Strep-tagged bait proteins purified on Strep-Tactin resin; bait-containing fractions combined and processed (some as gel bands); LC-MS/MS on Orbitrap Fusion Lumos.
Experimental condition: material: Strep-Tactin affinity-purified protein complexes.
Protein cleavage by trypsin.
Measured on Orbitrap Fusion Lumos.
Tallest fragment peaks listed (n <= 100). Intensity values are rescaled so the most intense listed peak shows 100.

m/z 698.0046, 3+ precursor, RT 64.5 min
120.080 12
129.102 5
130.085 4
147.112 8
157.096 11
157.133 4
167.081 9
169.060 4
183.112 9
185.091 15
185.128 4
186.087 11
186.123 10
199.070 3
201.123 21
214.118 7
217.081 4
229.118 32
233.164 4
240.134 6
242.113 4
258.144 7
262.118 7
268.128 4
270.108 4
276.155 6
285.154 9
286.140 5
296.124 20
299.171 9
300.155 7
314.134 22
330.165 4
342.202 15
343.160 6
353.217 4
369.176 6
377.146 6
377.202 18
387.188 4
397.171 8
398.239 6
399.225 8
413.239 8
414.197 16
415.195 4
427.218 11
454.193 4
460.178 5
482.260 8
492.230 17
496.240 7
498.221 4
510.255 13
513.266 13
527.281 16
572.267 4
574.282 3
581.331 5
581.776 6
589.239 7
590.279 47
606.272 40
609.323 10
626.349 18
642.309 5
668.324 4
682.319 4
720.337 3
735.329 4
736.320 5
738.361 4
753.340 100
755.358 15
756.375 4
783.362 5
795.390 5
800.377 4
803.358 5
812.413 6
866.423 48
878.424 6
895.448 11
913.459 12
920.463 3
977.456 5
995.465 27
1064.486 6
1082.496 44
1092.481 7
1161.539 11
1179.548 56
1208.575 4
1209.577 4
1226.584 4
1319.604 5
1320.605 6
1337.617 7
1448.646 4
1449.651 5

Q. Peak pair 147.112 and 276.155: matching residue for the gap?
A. The difference is 129.043, which corresponds to glutamate (E), residue mass 129.043.

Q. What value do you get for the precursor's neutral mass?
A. 2090.992 Da, where the mass equals 3 times (m/z − 1.00728).

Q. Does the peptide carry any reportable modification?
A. No modifications to list.

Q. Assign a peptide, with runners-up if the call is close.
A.
1) LDIANVEGTPSEIFNDTEK: firm, 99%

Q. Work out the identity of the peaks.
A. 147.11 = y1, 276.16 = y2, 377.20 = y3, 492.23 = y4, 606.27 = y5, 753.34 = y6, 866.42 = y7, 995.47 = y8, 1082.50 = y9, 1179.55 = y10, 590.28 = y10++, 1337.62 = y12, 783.36 = y14++, 229.12 = b2, 342.20 = b3, 413.24 = b4, 527.28 = b5, 626.35 = b6, 812.41 = b8, 913.46 = b9, 1226.58 = b12, 129.10 = y1-H2O, 130.09 = y1-NH3, 258.14 = y2-H2O, 589.24 = y5-NH3, 735.33 = y6-H2O, 736.32 = y6-NH3, 977.46 = y8-H2O, 1064.49 = y9-H2O, 1161.54 = y10-H2O, 1319.60 = y12-H2O, 1448.65 = y13-H2O, 510.26 = b5-NH3, 609.32 = b6-NH3, 738.36 = b7-NH3, 795.39 = b8-NH3, 895.45 = b9-H2O, 1208.58 = b12-H2O, 201.12 = a2, 157.10 = internal PS-CO, 157.13 = internal IA-CO, 167.08 = internal PS-H2O, 185.09 = internal PS, 185.13 = internal IA, 186.09 = internal AN, 186.12 = internal NV-CO, 199.07 = internal SE-H2O, 214.12 = internal NV, 217.08 = internal SE, 262.12 = internal FN, 268.13 = internal VEG-H2O, 285.15 = internal ANV, 286.14 = internal VEG, 296.12 = internal PSE-H2O, 299.17 = internal IAN, 300.16 = internal DIA, 314.13 = internal PSE, 330.17 = internal SEI, 343.16 = internal NVE, 377.15 = internal FND, 387.19 = internal VEGT, 398.24 = internal IANV, 414.20 = internal DIAN, 427.22 = internal PSEI, 574.28 = internal PSEIF, 120.08 = immonium F, 1209.58 = b12-H2O M+1, 1320.61 = y12-H2O M+1, 1449.65 = y13-H2O M+1

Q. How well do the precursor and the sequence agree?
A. Calculated m/z: 698.0075; error: -4.2 ppm.

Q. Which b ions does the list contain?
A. b2, b3, b4, b5, b6, b8, b9 and b12.